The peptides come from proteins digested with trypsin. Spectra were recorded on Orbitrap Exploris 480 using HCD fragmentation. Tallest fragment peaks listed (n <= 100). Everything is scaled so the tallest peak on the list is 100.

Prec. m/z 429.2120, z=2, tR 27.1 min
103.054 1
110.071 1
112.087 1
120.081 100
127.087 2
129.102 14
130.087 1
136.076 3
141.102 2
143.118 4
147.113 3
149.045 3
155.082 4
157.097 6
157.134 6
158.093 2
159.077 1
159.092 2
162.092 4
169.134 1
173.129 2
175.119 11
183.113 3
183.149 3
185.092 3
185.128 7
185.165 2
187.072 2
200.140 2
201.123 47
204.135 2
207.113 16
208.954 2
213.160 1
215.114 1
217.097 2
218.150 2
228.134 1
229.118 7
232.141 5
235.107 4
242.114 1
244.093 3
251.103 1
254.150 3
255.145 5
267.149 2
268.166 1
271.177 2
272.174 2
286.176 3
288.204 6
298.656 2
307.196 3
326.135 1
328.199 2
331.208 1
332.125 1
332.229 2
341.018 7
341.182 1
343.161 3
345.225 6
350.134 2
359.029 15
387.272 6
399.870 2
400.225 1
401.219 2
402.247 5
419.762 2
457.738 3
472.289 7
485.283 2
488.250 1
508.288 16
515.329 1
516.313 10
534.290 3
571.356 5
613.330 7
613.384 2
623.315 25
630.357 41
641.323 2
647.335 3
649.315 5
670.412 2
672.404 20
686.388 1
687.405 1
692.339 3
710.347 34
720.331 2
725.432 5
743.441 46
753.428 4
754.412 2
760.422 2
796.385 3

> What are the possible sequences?
1) FSDYLGR (0.99)

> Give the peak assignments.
[(112.087, "immonium R-NH3"), (120.081, "immonium F"), (136.076, "immonium Y"), (158.093, "y1-NH3"), (175.119, "y1"), (207.113, "a2"), (215.114, "y2-NH3"), (217.097, "b2-H2O"), (232.141, "y2"), (235.107, "b2"), (328.199, "y3-NH3"), (332.125, "b3-H2O"), (345.225, "y3"), (350.134, "b3"), (508.288, "y4"), (623.315, "y5"), (692.339, "y6-H2O"), (710.347, "y6")]
Probable second peptide in the scan: SPGVFFDSDKGK/3 at m/z 428.55, with y1 147.113, b2 185.092, y2 204.135, b3 242.114, y3 332.229, b4 341.182, b5 488.250, y5 534.290, y6 649.315, y7 796.385